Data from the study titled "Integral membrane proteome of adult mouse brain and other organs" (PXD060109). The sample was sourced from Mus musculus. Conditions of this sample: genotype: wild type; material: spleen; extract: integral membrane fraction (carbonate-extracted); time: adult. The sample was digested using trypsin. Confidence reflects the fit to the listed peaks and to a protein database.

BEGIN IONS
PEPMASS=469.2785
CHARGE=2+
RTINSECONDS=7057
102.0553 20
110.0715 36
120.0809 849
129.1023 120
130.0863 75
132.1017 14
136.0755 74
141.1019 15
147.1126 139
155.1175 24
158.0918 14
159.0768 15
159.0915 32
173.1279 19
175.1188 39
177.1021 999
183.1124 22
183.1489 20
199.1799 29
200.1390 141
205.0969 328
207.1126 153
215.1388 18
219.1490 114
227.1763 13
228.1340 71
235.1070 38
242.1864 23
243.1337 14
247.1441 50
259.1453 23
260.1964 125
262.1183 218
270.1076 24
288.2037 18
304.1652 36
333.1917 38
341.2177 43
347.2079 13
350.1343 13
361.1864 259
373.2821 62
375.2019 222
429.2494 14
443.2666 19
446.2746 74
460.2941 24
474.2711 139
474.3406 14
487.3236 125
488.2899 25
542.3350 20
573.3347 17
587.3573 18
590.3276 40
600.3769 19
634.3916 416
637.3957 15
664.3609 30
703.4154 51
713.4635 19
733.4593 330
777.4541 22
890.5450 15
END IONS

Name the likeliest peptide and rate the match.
{"GFVFNLIK": "99%"}

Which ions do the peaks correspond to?
| m/z | ion |
|---|---|
| 177.1021 | a2 |
| 120.0809 | imm. F |
| 634.3916 | y5 |
| 733.4593 | y6 |
| 205.0969 | b2 |
| 361.1864 | internal-VFN |
| 375.2019 | internal-FNL |
| 262.1183 | internal-FN |
| 200.1390 | internal-NL-CO |
| 147.1126 | y1 |
| 474.2711 | internal-VFNL |
| 487.3236 | y4 |
| 260.1964 | y2 |
| 129.1023 | y1-H2O |
| 219.1490 | internal-FV-CO |
| 130.0863 | y1-NH3 |
| 228.1340 | internal-NL |
| 373.2821 | y3 |
| 247.1441 | internal-FV |
| 341.2177 | internal-NLI |
| 304.1652 | b3 |
| 199.1799 | internal-LI-CO |
| 488.2899 | internal-FNLI |
| 242.1864 | y2-H2O |
| 227.1763 | internal-LI |